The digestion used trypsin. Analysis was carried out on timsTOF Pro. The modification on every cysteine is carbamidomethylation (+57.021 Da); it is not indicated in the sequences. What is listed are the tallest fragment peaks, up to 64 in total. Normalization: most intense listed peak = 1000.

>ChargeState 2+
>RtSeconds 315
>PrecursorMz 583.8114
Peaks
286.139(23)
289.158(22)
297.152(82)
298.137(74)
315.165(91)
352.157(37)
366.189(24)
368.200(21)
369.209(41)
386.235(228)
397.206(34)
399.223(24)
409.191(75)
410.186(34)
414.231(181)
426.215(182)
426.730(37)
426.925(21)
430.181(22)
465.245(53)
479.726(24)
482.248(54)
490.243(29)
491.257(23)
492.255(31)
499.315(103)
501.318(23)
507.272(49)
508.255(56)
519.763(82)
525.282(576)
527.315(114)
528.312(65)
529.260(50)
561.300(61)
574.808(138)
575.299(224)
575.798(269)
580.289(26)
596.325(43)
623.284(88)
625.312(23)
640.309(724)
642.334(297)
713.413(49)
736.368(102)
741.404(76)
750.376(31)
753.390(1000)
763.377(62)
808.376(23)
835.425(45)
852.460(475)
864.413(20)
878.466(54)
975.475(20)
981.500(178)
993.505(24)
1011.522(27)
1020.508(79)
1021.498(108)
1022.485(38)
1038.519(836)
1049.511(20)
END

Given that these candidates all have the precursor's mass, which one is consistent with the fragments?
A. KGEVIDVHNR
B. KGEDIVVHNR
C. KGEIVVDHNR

Select A (KGEVIDVHNR).

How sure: confident, 99%
Peak assignments: y2+ 289.16; b3-H2O+ 297.15; b3-NH3+ 298.14; b3+ 315.17; DVH internal 352.16; a4+ 386.24; b4-NH3+ 397.21; y3-NH3+ 409.19; b4+ 414.23; y3+ 426.22; y7++ 426.73; y8-H2O++ 482.25; y8++ 491.26; a5+ 499.32; y4-H2O+ 507.27; y4-NH3+ 508.26; y9++ 519.76; y4+ 525.28; b5+ 527.32; precursor-H2O++ 574.81; precursor-NH3++ 575.30; precursor-NH3++ isotope 575.80; y5-NH3+ 623.28; b6-NH3+ 625.31; y5+ 640.31; b6+ 642.33; a7+ 713.41; y6-NH3+ 736.37; b7+ 741.40; y6+ 753.39; y7-NH3+ 835.43; y7+ 852.46; b8+ 878.47; b9-NH3+ 975.48; y8+ 981.50; y9-H2O+ 1020.51; y9-NH3+ 1021.50; y9+ 1038.52